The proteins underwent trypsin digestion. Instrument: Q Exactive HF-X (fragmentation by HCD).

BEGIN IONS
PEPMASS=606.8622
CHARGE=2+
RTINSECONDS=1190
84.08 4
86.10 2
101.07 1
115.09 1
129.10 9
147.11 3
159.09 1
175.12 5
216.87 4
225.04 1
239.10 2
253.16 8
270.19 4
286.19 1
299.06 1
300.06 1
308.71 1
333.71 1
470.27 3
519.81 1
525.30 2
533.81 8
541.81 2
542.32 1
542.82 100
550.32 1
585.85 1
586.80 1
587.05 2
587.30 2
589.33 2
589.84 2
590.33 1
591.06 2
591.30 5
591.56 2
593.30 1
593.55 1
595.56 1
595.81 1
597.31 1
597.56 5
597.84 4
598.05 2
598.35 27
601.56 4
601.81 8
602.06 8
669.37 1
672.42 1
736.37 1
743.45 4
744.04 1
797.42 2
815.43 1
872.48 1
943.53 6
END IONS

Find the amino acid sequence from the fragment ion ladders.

From precursor m/z 606.8622 and charge 2+, the neutral mass comes to 1211.710 Da.

y ladder (C-terminus first), start = water + proton (19.018):
y1 147.11: +128.09 = K
y? 672.42: +525.31 = a stretch that the mass alone does not identify
y? 743.45: +71.03 = A
y? 872.48: +129.03 = E
y? 943.53: +71.05 = A
Remaining mass between the last y ion and MH+: 269.19 = possibly L/I + R

Beginning at a proton (1.007), read the b ions from the N-terminus:
b2 270.19: +269.18 = possibly L/I + R
b4 470.27: +200.08 = possibly A + E, or C + P
b6 669.37: +199.10 = possibly A + Q
b7 797.42: +128.05 = Q
From: last b ion; to: whole peptide (MH+ - H2O); difference: 397.29 = a stretch that the mass alone does not identify

Joining the ladders at b 669.37 and y 672.42: 128.07 = Q
Joining the ladders at b 797.42 and y 147.11: 269.19 = possibly L/I + R

Combined: {269.18}AEAQQ{269.19}K. These steps give only the mass of each gap.

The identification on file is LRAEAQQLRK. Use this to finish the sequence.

LR weighs 269.185, for the gap of 269.18.
LR weighs 269.185, for the gap of 269.19.
The peptide's calculated mass is 1211.710 Da.

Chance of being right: 0.99
Fragment assignments: 598.35 -> parent-NH3++; 129.10 -> y1-H2O; 533.81 -> b9++; 253.16 -> b2-NH3; 943.53 -> y8; 270.19 -> b2; 84.08 -> K-NH3 immonium; 743.45 -> y6; 470.27 -> b4; 147.11 -> y1; 86.10 -> L/I immonium; 541.81 -> y9-NH3++; 525.30 -> b9-NH3++; 797.42 -> b7; 669.37 -> b6; 672.42 -> y5; 872.48 -> y7; 550.32 -> y9++; 286.19 -> y2-NH3; 101.07 -> Q immonium